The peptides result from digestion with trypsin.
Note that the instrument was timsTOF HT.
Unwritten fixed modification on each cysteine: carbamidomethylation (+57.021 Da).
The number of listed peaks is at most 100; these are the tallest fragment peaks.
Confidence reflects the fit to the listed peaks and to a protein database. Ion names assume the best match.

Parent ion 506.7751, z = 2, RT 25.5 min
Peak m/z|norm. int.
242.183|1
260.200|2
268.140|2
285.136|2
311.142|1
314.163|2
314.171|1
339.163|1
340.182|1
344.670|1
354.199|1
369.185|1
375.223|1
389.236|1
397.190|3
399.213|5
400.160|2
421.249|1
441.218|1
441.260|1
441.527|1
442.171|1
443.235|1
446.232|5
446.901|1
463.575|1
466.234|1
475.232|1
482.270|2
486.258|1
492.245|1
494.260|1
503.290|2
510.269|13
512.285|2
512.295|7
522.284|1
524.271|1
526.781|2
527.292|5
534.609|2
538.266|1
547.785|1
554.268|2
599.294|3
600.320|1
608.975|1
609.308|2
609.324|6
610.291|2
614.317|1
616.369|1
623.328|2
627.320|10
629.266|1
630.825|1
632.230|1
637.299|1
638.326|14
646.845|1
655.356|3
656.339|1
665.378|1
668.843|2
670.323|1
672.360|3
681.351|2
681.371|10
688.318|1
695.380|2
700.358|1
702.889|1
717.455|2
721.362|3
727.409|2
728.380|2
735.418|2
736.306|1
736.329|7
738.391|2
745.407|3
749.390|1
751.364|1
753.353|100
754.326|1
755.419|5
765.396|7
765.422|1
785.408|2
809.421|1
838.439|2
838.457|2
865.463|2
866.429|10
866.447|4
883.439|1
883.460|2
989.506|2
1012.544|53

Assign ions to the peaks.
753.353 = b6, 1012.544 = p, 638.326 = b5, 510.269 = b4, 866.429 = b7, 736.329 = b6-NH3, 527.292 = int. REIQ, 745.407 = y6, 397.190 = b3, 260.200 = y2, 838.439 = a7, 268.140 = b2, 728.380 = y6-NH3, 482.270 = a4, 727.409 = y6-H2O, 503.290 = y4, 369.185 = a3, 375.223 = y3, 486.258 = y4-NH3, 616.369 = y5

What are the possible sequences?
(pyro)-QREIQDLK
Conf.: confident, 99%

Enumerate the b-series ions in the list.
b2, b3, b4, b5, b6 and b7.

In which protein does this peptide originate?
OmpA-like domain-containing protein (D1631_17665, A0A3M7TMT7), residues 43 to 50 (shared; other genes: 1).

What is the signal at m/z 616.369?
Assignment for m/z 616.369: y5, i.e. the last 5 residues (IQDLK), charge 1+.

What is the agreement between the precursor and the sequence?
Calc. m/z 506.7747, error +0.7 ppm.